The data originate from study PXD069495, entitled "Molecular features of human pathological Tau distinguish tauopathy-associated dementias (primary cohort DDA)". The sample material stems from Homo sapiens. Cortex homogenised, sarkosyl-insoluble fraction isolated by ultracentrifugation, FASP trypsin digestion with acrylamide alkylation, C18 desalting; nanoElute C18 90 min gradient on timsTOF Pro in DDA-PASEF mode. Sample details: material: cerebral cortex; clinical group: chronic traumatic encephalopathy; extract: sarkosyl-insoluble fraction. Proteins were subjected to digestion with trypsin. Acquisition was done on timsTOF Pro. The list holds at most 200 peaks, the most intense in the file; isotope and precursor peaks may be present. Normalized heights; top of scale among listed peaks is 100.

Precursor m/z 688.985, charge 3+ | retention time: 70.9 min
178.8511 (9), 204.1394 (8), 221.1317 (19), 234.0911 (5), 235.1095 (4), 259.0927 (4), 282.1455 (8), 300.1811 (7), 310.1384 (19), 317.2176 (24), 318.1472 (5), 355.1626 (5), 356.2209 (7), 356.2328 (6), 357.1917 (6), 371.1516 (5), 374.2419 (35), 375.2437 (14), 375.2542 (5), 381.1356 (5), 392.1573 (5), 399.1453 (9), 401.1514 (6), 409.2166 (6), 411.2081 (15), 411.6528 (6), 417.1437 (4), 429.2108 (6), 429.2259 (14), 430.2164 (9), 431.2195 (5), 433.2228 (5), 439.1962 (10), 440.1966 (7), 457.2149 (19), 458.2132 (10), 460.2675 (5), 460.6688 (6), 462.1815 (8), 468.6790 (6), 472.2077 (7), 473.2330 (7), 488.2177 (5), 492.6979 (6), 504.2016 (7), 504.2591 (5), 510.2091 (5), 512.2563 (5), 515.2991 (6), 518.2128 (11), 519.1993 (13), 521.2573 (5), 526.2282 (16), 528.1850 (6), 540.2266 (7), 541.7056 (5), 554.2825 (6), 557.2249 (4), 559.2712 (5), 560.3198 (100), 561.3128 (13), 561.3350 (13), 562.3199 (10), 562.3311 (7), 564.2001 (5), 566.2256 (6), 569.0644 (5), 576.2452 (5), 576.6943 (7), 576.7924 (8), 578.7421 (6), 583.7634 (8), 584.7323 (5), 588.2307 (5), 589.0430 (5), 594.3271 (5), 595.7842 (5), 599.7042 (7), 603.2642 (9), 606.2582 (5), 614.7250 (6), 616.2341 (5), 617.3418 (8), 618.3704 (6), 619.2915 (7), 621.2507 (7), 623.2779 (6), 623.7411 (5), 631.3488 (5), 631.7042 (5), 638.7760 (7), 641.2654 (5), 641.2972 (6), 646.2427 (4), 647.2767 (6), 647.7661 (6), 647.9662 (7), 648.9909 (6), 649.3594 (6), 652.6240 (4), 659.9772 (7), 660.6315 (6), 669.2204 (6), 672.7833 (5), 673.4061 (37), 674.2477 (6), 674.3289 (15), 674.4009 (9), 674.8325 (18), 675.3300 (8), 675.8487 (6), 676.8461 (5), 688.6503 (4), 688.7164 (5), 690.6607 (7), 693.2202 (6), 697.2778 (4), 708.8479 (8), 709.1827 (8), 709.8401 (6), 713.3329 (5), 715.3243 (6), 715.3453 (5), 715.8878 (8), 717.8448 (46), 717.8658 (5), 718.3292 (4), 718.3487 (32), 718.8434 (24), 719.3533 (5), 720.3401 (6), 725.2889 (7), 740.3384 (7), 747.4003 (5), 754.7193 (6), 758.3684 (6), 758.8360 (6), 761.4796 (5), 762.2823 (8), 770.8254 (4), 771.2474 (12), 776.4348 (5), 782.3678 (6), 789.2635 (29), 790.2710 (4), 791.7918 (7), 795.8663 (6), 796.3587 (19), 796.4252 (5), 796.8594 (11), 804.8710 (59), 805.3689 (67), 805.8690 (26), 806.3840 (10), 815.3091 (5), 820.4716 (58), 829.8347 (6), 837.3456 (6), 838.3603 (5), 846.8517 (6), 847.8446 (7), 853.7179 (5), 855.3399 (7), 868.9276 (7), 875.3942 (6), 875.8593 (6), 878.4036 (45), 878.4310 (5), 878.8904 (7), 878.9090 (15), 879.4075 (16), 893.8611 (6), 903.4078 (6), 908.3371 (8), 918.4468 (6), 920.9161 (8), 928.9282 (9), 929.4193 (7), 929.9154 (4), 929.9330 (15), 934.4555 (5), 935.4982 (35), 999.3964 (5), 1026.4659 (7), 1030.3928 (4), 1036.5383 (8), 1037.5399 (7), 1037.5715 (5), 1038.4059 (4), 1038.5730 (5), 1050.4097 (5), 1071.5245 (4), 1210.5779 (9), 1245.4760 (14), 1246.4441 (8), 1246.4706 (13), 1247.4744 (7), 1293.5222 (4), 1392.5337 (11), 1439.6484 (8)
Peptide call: [-17.0265]-QPTFC[+71.0371]SHC[+71.0371]TDFIWGIGK
Posterior probability: 0.99
Modifications: cyclisation to pyroglutamate on the N-terminus, propionamide on C5 and propionamide on C8
Monoisotopic mass: 2063.9234 Da
Explained intensity: 46%
Backbone bonds with an ion: 13 of 16
Protein: Protein kinase C gamma type (PRKCG, P05129)
Position in protein: 45-61
Measured neutral mass: 2063.933 Da
Assignments: 282.1455 a3; 310.1384 b3; 317.2176 y3; 357.1917 int IWG; 374.2419 y4; 375.2437 y4 M+1; 381.1356 int C[+71.0371]SH-H2O; 399.1453 int C[+71.0371]SH; 429.2108 a4; 439.1962 b4-H2O; 457.2149 b4; 504.2591 int FIWG; 528.1850 int HC[+71.0371]TD; 560.3198 y5; 614.7250 b10-NH3++; 673.4061 y6; 674.3289 y11++; 674.8325 y11++ M+1; 675.3300 y11++ M+2; 708.8479 y12-H2O++; 717.8448 y12++; 718.3487 y12++ M+1; 795.8663 y13-H2O++; 796.3587 y13-NH3++; 796.8594 y13-NH3++ M+1; 804.8710 y13++; 805.3689 y13++ M+1; 805.8690 y13++ M+2; 820.4716 y7; 837.3456 b7-H2O; 855.3399 b7; 878.4036 y14++; 878.9090 y14++ M+1; 879.4075 y14++ M+2; 928.9282 y15++; 935.4982 y8; 1036.5383 y9; 1037.5399 y9 M+1; 1210.5779 y10; 1245.4760 b10; 1246.4706 b10 M+1; 1247.4744 b10 M+2; 1392.5337 b11